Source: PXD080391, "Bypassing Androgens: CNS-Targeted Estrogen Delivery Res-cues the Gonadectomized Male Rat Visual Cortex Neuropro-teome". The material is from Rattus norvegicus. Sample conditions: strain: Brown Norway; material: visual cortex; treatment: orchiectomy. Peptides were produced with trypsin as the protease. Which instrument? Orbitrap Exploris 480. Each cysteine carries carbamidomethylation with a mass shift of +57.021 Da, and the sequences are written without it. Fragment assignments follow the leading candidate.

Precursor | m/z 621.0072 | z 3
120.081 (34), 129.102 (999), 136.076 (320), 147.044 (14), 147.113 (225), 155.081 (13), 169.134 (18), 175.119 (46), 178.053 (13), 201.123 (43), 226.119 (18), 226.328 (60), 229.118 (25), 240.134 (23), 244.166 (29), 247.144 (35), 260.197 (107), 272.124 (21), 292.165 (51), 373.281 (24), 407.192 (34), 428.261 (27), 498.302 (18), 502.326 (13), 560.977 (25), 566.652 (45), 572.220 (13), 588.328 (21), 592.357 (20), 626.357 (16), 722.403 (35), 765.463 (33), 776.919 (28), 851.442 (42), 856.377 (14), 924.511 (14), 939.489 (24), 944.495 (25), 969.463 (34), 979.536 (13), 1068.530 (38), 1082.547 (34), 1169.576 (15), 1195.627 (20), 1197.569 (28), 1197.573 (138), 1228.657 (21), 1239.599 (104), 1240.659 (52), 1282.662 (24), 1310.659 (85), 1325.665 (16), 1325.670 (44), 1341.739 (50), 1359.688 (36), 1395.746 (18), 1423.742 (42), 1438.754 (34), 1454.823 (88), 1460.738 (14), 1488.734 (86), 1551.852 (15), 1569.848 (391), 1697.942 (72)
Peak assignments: y(1)-18 129.102; y(13) 1569.848; imm Y 136.076; y(1) 147.113; y(2) 260.197; y(12) 1454.823; b(12) 1488.734; y(14) 1697.942; b(2) 292.165; y(11) 1341.739; y(14)^3+ 566.652; b(11) 1359.688; b(3) 407.192; y(13)-17^2+ 776.919; y(8) 944.495; y(3) 373.281; y(10) 1228.657; DIIR internal 498.302; a(12) 1460.738; PSEEE internal 572.220; y(4) 502.326
Candidate peptides:
1. YKDIIRQPSEEEIIK (99%)
Modified residues: none
Formula: C83H137N21O27
Monoisotopic mass: 1859.9993 Da
Bonds covered: 10 of 14
Protein match: Astrocytic phosphoprotein PEA-15 (Pea15, Q5U318)
Location: 108-122
Measured neutral mass: 1860.000 Da